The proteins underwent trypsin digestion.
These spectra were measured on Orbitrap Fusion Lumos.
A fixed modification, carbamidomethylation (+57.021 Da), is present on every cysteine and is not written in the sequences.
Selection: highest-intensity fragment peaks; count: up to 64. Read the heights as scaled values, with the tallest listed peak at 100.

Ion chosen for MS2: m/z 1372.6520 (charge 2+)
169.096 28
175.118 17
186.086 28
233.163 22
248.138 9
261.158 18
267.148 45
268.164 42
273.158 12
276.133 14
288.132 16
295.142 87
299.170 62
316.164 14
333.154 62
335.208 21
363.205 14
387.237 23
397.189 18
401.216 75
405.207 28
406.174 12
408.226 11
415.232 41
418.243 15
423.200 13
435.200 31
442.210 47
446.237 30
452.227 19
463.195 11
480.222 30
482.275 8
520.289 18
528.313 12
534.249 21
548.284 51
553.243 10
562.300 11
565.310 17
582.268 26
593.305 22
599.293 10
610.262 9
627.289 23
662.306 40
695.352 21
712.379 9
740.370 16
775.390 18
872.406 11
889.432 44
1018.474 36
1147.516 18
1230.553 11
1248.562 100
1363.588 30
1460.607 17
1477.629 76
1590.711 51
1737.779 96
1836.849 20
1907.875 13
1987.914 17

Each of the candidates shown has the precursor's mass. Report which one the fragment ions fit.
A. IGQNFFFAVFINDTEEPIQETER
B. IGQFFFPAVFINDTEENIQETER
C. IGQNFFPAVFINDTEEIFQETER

B, sequence IGQFFFPAVFINDTEENIQETER.

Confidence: confident, 99%
Labelled peaks:
- internal PA, 169.096
- y1, 175.118
- internal GQ, 186.086
- internal FI-CO, 233.163
- internal QF-CO, 248.138
- internal FI, 261.158
- internal FF-CO, 267.148
- internal PAV, 268.164
- internal QF, 276.133
- internal FF, 295.142
- b3, 299.170
- internal FPA, 316.164
- internal GQF, 333.154
- y3, 405.207
- internal FPAV, 415.232
- a4, 418.243
- internal QFF, 423.200
- internal FFF, 442.210
- b4, 446.237
- internal GQFF, 480.222
- internal PAVFI, 528.313
- y4, 534.249
- a5, 565.310
- b5, 593.305
- y5, 662.306
- a6, 712.379
- b6, 740.370
- y6, 775.390
- y7-NH3, 872.406
- y7, 889.432
- y8, 1018.474
- y9, 1147.516
- y10-H2O, 1230.553
- y10, 1248.562
- y11, 1363.588
- y12-NH3, 1460.607
- y12, 1477.629
- y13, 1590.711
- y14, 1737.779
- y15, 1836.849
- y16, 1907.875
- y17-NH3, 1987.914